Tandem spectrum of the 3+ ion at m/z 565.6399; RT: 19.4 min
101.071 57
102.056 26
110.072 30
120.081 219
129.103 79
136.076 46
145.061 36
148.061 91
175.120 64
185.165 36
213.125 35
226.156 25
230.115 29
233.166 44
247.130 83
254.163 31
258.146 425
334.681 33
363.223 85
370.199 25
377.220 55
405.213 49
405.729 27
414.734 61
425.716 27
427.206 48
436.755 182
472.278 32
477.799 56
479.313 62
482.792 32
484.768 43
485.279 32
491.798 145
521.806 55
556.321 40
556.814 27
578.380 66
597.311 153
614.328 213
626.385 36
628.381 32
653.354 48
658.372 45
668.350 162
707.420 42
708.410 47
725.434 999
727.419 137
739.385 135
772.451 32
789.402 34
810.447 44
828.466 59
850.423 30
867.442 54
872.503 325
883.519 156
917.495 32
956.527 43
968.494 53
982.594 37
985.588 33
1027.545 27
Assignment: TRLNEITQAAGLHDR
Match probability: 0.99
Lower-ranked matches: none
Modified residues: none | Elemental formula: C70H119N25O24 | Monoisotopic mass: 1693.8860 Da | Cleavages seen: 9 of 14 | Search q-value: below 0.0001 | From protein: DUF234 domain-containing protein (SAMN02745219_00243, A0A1M6ART3) | Position in protein: 257-271 | Precursor neutral mass: 1693.898 Da
Fragment ions: 101.071 is Imm-Q, 102.056 is Imm-E, 110.072 is Imm-H, 175.120 is y1, 334.681 is y6++, 370.199 is y7++, 405.729 is b7-H2O++, 414.734 is b7++, 425.716 is y8-NH3++, 427.206 is y3, 485.279 is b4, 597.311 is y5, 614.328 is b5, 668.350 is y6, 727.419 is b6, 739.385 is y7, 810.447 is b7-H2O, 828.466 is b7, 850.423 is y8-NH3, 867.442 is y8, 956.527 is b8, 968.494 is y9, 1027.545 is b9
Probably mixed in: SGLFPRPKVE [z=2] - 145.061 is b2, 148.061 is y1, 247.130 is y2, 258.146 is b3, 405.213 is b4, 472.278 is y4, 628.381 is y5, 658.372 is b6, 725.434 is y6, 872.503 is y7, 883.519 is b8, 982.594 is b9, 985.588 is y8

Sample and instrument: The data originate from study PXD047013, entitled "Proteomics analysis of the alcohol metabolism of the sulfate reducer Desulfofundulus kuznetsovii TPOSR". Sample origin: Desulfofundulus sp. TPOSR. Conditions of this sample: strain: TPOSR (DSM 110707); genome: GCF_011393055.1; material: cells; treatment: lactate (20 mM) as electron donor; time: mid-exponential phase. Enzyme used for proteolysis: trypsin. How were the spectra acquired? On Orbitrap Exploris 480, using HCD.